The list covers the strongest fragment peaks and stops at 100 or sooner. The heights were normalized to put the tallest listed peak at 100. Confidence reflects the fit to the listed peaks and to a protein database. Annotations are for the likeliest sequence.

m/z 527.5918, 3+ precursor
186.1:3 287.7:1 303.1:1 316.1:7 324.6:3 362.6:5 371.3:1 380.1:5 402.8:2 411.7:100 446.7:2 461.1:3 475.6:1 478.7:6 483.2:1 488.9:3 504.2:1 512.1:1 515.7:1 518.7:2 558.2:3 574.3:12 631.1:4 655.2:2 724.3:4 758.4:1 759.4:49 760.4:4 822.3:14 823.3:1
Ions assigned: 411.7 is y(7)++, 759.4 is b(6), 822.3 is y(7), 574.3 is b(4), 316.1 is b(5)++, 362.6 is y(7)-H3PO4++, 380.1 is b(6)++, 724.3 is y(7)-H3PO4, 760.4 is b(6) 13C, 558.2 is y(5), 655.2 is b(12)-H3PO4++, 823.3 is y(7) 13C
ID: [+229.1629]-SGSLGQPS[+79.9663]PSAQR - good
Modified residues: a TMT 6/10/11-plex tag on the N-terminus and phosphorylation on S8
Chemical formula: C59[13C]4H107N19[15N]O25P
Share of listed intensity explained: 84%
Cleavages seen: 4 of 12
From protein: Tensin-1 (TNS1, Q9HBL0)
Organism: Homo sapiens
Neutral mass: 1579.754 Da
Residues whose order the peaks leave open: S1-L4, P7-S8, P9-R13

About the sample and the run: organism=Homo sapiens. Recorded for this sample: material: liver biopsy; clinical group: chronic hepatitis C virus infection; treatment: before and after direct-acting antiviral therapy mixed in TMT plex. Note that the instrument was Orbitrap Fusion. Fragment tolerance: 0.5 m/z.